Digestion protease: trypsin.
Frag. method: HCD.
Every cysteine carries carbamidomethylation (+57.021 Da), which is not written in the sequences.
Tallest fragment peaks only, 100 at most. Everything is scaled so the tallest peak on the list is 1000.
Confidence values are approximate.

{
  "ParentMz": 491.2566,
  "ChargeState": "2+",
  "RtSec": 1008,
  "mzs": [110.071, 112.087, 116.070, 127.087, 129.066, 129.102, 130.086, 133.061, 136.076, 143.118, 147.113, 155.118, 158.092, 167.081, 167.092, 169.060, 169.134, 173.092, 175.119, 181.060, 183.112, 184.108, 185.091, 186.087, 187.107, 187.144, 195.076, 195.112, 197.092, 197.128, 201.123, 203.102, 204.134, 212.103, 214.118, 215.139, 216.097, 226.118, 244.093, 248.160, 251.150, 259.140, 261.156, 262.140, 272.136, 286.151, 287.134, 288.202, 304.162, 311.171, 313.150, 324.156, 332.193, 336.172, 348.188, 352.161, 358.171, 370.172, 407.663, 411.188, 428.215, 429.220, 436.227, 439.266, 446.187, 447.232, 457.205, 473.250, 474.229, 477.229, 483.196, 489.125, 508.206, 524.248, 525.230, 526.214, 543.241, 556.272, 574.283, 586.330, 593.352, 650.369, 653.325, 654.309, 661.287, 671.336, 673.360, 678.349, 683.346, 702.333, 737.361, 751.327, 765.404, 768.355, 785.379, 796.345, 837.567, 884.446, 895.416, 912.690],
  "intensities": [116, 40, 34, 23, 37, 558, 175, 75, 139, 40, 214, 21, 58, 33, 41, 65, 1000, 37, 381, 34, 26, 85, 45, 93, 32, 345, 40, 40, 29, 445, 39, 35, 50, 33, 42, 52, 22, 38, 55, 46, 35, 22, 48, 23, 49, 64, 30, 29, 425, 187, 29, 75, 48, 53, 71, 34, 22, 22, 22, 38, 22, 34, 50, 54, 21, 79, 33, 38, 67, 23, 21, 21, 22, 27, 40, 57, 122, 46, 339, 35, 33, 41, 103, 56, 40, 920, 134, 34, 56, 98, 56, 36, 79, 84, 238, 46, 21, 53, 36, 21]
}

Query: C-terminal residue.
Lysine (K)

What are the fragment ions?
147.113: y1+, 261.156: y2+, 348.188: y3+, 477.229: y4+, 574.283: y5+, 671.336: y6+, 336.172: y6++, 785.379: y7+, 884.446: y8+, 197.128: b2+, 311.171: b3+, 129.102: y1-H2O+, 130.086: y1-NH3+, 556.272: y5-H2O+, 653.325: y6-H2O+, 654.309: y6-NH3+, 768.355: y7-NH3+, 169.134: a2+, 184.108: int(NP-CO), 195.112: int(PP), 212.103: int(NP), 214.118: int(VN), 324.156: int(PPE), 411.188: int(PPES), 525.230: int(PPESN)

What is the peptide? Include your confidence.
PVNPPESNK [90%]

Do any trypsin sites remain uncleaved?
Missed cleavages: none.

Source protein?
Trafficking protein particle complex subunit 9 (TRAPPC9, Q96Q05), residues 836 to 844.

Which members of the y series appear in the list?
y1, y2, y3, y4, y5, y6, y7 and y8.

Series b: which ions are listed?
b2 and b3.